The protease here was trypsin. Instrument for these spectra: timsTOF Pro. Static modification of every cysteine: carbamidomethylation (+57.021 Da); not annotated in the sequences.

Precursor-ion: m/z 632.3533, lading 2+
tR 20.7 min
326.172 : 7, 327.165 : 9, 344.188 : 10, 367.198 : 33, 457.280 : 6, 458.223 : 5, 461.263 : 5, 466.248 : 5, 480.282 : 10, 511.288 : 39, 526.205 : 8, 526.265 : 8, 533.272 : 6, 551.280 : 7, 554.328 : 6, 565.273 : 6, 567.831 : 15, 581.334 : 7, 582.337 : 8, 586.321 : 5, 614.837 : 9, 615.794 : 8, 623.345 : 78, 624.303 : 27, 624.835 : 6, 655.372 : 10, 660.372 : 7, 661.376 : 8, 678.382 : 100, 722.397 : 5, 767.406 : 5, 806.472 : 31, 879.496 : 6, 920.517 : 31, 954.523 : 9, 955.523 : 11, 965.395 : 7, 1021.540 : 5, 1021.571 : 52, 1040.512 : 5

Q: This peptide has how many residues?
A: Residues: 11.

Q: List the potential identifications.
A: EITNKPTIGYK
ID confidence: 99%
Other candidates: n/a

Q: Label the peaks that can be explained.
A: b3-H2O at 326.172, b3 at 344.188, y3 at 367.198, int. ITNK at 457.280, b4 at 458.223, y4 at 480.282, y9++ at 511.288, y10++ at 567.831, y5 at 581.334, b5 at 586.321, prec-H2O++ at 623.345, y6-H2O at 660.372, y6 at 678.382, y7 at 806.472, b8-H2O at 879.496, y8 at 920.517, b9 at 954.523, y9 at 1021.571

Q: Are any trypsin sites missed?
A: No, none.

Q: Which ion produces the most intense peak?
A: m/z 678.382 is due to y6, that is, the last 6 residues (PTIGYK), charge 1+.